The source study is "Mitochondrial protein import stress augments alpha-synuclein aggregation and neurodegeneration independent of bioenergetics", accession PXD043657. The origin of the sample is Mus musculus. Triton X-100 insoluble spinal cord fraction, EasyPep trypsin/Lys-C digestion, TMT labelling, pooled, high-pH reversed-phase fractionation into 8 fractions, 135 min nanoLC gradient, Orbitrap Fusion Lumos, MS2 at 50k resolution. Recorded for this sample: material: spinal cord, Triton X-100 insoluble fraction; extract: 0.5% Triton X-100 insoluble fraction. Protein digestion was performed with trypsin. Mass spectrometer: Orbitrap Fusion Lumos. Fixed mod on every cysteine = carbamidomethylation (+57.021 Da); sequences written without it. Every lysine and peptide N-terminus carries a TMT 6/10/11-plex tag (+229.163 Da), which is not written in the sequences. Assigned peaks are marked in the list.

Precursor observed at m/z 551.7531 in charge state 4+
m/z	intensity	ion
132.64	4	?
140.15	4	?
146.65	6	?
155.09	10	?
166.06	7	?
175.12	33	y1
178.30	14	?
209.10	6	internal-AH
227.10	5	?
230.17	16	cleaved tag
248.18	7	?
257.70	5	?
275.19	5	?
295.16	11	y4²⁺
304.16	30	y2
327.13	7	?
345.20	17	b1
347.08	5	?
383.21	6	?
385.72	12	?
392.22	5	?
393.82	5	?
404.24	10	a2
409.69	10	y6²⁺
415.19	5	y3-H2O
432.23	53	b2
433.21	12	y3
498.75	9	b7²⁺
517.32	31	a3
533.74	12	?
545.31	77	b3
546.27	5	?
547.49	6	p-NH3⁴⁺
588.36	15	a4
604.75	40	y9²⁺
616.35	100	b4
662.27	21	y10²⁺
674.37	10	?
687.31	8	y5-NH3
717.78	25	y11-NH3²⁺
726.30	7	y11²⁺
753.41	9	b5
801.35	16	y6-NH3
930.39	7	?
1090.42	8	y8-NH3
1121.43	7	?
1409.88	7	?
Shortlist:
  DSLAHQDTCENDREER: secure
Cleavages seen: 12 of 15 | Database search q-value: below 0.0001 | Protein: Ankyrin-2 (Ank2, Q8C8R3) | Protein positions: 2770-2785 | Protein's organism: Mus musculus | Order taken from the database: T8-E10, N11-D12